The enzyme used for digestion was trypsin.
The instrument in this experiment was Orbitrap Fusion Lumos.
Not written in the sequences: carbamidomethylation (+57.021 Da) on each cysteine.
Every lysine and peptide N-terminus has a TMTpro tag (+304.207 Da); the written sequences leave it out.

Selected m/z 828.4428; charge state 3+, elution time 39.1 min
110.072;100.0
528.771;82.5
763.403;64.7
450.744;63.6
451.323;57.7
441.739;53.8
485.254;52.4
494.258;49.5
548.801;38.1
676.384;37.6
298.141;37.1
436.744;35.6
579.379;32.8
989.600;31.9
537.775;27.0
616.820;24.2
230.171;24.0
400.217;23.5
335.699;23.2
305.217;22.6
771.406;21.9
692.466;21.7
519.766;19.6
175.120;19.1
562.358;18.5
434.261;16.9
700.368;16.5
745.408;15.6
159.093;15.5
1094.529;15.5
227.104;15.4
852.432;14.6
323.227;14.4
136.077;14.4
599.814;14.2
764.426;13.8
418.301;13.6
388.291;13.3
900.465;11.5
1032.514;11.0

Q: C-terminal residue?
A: The residue is lysine (K).

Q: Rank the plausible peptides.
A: ELESHSSWYAPEALQK
Chance of being right: 0.99

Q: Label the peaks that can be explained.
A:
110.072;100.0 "H immonium"
528.771;82.5 "b7-H2O++"
763.403;64.7 "?"
450.744;63.6 "b5++"
451.323;57.7 "y1+"
441.739;53.8 "b5-H2O++"
485.254;52.4 "b6-H2O++"
494.258;49.5 "b6++"
548.801;38.1 "?"
676.384;37.6 "b3+"
298.141;37.1 "internal-APE"
436.744;35.6 "?"
579.379;32.8 "y2+"
989.600;31.9 "y6+"
537.775;27.0 "b7++"
616.820;24.2 "?"
230.171;24.0 "?"
400.217;23.5 "?"
335.699;23.2 "?"
305.217;22.6 "cleaved tag"
771.406;21.9 "?"
692.466;21.7 "y3+"
519.766;19.6 "?"
175.120;19.1 "?"
562.358;18.5 "y2-NH3+"
434.261;16.9 "b1+"
700.368;16.5 "?"
745.408;15.6 "b4-H2O+"
159.093;15.5 "W immonium"
1094.529;15.5 "?"
227.104;15.4 "internal-PE"
852.432;14.6 "y12-NH3++"
323.227;14.4 "?"
136.077;14.4 "Y immonium"
599.814;14.2 "?"
764.426;13.8 "?"
418.301;13.6 "?"
388.291;13.3 "?"
900.465;11.5 "b5+"
1032.514;11.0 "?"

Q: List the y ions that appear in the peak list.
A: y1, y2, y3 and y6.

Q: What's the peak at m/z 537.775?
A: The peak at m/z 537.775 is assigned to b7++, which represents the first 7 residues (ELESHSS), charge 2+.

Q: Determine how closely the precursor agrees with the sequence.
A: The computed m/z is 828.4403; the error is therefore +3.1 ppm.